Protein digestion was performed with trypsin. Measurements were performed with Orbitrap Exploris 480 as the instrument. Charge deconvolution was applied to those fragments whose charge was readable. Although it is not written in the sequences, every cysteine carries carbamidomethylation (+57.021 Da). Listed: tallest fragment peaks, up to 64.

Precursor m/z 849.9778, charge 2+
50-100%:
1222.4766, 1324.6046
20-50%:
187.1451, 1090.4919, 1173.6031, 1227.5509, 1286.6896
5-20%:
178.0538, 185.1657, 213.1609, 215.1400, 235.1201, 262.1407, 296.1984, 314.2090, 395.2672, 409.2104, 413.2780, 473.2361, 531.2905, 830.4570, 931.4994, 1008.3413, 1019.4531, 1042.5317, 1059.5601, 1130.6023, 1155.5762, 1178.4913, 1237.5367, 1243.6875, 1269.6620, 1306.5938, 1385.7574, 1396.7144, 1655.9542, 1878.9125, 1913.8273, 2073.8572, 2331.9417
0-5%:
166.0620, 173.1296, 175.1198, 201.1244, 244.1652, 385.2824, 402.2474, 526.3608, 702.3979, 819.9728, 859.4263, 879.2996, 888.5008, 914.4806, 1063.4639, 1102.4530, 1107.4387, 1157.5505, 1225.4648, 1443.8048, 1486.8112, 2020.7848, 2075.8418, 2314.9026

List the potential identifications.
VLTVINQTQK[Carbamyl]ENLR, probability 90%

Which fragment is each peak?
1173.6031 (y(9)), 1286.6896 (y(10)), 395.2672 (b(4)-H2O), 931.4994 (y(7)), 314.2090 (b(3)), 296.1984 (b(3)-H2O), 413.2780 (b(4)), 213.1609 (b(2)), 1269.6620 (y(10)-NH3), 185.1657 (a(2)), 1059.5601 (y(8)), 1042.5317 (y(8)-NH3), 531.2905 (y(4)), 1385.7574 (y(11)), 830.4570 (y(6)), 402.2474 (y(3)), 175.1198 (y(1)), 702.3979 (y(5)), 1486.8112 (y(12)), 385.2824 (a(4)), 914.4806 (y(7)-NH3), 526.3608 (b(5))

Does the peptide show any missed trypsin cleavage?
Missed cleavages: none.